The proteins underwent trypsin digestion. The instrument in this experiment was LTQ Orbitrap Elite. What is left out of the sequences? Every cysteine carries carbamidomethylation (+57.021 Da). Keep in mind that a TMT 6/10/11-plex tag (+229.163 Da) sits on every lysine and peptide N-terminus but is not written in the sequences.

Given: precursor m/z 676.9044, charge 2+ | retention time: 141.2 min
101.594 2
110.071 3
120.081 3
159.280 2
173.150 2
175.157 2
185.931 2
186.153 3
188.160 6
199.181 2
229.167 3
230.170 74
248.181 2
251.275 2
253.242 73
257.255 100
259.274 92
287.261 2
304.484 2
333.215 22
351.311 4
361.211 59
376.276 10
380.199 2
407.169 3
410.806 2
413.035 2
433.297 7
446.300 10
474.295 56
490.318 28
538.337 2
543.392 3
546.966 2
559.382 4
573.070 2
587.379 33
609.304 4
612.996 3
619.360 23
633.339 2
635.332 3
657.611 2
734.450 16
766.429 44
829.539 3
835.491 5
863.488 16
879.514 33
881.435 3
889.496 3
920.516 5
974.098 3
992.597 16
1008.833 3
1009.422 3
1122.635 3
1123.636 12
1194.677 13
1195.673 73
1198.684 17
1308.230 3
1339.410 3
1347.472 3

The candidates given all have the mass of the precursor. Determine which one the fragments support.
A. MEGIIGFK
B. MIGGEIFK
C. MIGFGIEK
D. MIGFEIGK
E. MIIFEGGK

The answer is E. The matched b and y ions number 3 for A, 5 for B, 5 for C, 7 for D and 13 for E.

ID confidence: high
What each peak is: 120.081 -> imm F; 230.170 -> intact tag; 333.215 -> a1; 361.211 -> b1; 376.276 -> y1; 433.297 -> y2; 446.300 -> a2; 474.295 -> b2; 490.318 -> y3; 559.382 -> a3; 587.379 -> b3; 619.360 -> y4; 734.450 -> b4; 766.429 -> y5; 835.491 -> a5; 863.488 -> b5; 879.514 -> y6; 920.516 -> b6; 992.597 -> y7